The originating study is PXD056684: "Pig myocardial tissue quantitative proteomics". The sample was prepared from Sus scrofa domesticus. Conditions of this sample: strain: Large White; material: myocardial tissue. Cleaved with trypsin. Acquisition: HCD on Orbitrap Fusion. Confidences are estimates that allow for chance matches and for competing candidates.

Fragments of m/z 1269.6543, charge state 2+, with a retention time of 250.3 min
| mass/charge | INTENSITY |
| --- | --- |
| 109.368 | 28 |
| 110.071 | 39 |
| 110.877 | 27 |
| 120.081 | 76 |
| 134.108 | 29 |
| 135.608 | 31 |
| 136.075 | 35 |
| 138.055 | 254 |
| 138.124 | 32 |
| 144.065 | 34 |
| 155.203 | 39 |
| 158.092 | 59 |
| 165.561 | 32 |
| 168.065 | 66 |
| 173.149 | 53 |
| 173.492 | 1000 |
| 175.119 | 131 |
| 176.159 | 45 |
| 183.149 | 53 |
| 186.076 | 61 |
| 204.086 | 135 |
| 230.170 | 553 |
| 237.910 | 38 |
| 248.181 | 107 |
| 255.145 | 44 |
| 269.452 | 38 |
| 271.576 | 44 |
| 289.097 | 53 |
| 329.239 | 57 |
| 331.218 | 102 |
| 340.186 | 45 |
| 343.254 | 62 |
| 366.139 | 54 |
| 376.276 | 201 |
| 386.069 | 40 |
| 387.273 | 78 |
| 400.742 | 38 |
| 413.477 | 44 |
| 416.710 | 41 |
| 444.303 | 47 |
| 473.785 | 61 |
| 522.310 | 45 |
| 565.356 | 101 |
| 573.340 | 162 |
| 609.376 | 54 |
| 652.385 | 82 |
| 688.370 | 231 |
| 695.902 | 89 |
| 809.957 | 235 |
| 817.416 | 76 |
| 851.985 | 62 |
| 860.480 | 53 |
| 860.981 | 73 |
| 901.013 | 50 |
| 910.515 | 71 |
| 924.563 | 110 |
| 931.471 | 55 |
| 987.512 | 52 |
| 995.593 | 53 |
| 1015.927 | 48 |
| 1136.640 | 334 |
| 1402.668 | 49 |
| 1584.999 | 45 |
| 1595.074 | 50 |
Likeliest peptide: [TMT6plex]-TLEN[Deamidated]ELDELDPDNALLPAGLR
Match confidence: leaning, 75%
Next best: anything else, doubtful, 25%
Neutral mass: 2537.294 Da
Peak assignments:
158.092 y1-NH3
175.119 y1
230.170 cleaved tag
331.218 b1
444.303 b2
573.340 b3
609.376 y6-NH3
688.370 b4
817.416 b5
924.563 y9
1136.640 y11
1402.668 b10